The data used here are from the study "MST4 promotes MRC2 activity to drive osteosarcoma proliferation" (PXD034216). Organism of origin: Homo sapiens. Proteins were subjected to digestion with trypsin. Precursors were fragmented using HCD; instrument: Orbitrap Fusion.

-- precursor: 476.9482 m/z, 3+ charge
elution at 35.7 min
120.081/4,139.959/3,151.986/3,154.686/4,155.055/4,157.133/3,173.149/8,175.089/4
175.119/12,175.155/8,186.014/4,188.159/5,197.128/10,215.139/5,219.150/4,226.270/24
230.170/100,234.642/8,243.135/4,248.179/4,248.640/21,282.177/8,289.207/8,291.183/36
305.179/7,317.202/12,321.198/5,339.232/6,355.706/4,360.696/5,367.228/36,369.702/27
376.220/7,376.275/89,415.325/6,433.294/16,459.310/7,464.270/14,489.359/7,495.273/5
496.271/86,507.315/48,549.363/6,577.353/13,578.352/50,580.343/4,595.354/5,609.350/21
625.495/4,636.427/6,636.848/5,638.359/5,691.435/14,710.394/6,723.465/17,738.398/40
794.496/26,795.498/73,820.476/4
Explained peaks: y1 (376.275), y2 (507.315), y3 (578.352), y4 (691.435), y5 (820.476), b1 (367.228), b2 (496.271), b2++ (248.640), b3 (609.350), b3++ (305.179), b4 (738.398), b4++ (369.702), b4-H2O++ (360.696), a1 (339.232), int EI-CO (215.139), int EI (243.135), cleaved tag (230.170)
Assignment: [+229.1629]-HEIELAMK[+229.1629], probability 99%
Mods: a TMT 6/10/11-plex tag on the N-terminus and a TMT 6/10/11-plex tag on K8
Molecular formula: C58[13C]8H111N13[15N]2O17S
Error: +1.1 ppm
Share of listed intensity explained: 58%
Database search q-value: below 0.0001
Protein: RUN and FYVE domain-containing protein 2 (RUFY2, Q8WXA3)
Protein positions: 327-334
Residues the ladder does not order: none